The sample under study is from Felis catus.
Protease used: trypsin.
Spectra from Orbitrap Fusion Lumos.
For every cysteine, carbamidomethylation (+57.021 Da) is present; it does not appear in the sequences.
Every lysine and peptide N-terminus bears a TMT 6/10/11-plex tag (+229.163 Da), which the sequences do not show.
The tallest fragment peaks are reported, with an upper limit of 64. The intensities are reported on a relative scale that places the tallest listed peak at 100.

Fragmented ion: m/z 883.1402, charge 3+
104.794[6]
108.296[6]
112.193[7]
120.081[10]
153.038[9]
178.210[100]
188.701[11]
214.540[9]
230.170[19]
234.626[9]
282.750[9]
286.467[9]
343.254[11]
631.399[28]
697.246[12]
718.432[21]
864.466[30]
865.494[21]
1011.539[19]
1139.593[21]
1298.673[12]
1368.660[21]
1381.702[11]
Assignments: y4 = 631.399, y5 +S = 718.432, y6 +F = 865.494, b1 +L = 343.254, b6 = 864.466, b7 +F = 1011.539, b8 +Q = 1139.593, b11 +GGD = 1368.660, imm F = 120.081, cleaved tag = 230.170
Ranking:
* LFTDTGFQGGDVTTIFSPSAK [90%]
Elemental formula: C115[13C]8H189N25[15N]2O37
Matched intensity: 49%
Bond coverage: 8 of 20
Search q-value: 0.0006
Source protein: Coagulation factor XI (F11, A0ABI7X5B0)
Taxon: Felis catus
Observed mass: 2646.399 Da